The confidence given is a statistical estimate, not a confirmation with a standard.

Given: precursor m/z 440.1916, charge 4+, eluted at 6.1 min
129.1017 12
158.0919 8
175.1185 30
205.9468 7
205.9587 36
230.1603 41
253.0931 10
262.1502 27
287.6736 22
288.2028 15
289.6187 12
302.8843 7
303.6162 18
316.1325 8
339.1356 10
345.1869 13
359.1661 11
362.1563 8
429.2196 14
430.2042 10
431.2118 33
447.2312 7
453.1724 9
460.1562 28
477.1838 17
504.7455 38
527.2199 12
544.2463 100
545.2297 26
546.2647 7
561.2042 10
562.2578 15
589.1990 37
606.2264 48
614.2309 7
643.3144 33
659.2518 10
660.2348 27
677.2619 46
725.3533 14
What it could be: {"NSQGSEM(ox)FGDDDKRR": "very likely"}
Mods: oxidation on M7; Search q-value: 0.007; Protein match: Desmoplakin (Dsp, E9Q557); Residues the ladder does not order: N1-M7, G9-D10, K13-R14
Assigned peaks:
129.1017 12 unassigned
158.0919 8 y1-NH3
175.1185 30 y1
205.9468 7 unassigned
205.9587 36 unassigned
230.1603 41 y3^2
253.0931 10 unassigned
262.1502 27 unassigned
287.6736 22 y4^2
288.2028 15 unassigned
289.6187 12 unassigned
302.8843 7 unassigned
303.6162 18 unassigned
316.1325 8 unassigned
339.1356 10 unassigned
345.1869 13 y5^2
359.1661 11 unassigned
362.1563 8 unassigned
429.2196 14 unassigned
430.2042 10 unassigned
431.2118 33 y7^2
447.2312 7 unassigned
453.1724 9 unassigned
460.1562 28 unassigned
477.1838 17 unassigned
504.7455 38 y8^2
527.2199 12 unassigned
544.2463 100 unassigned
545.2297 26 unassigned
546.2647 7 unassigned
561.2042 10 unassigned
562.2578 15 unassigned
589.1990 37 unassigned
606.2264 48 unassigned
614.2309 7 unassigned
643.3144 33 unassigned
659.2518 10 unassigned
660.2348 27 unassigned
677.2619 46 unassigned
725.3533 14 unassigned

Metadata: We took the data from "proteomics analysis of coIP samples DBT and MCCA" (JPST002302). Species sampled: Mus musculus. Experimental condition: genotype: wild type; treatment: anti-MCCA antibody pull-down. The protease here was trypsin. Fragmentation: HCD; instrument: Q Exactive.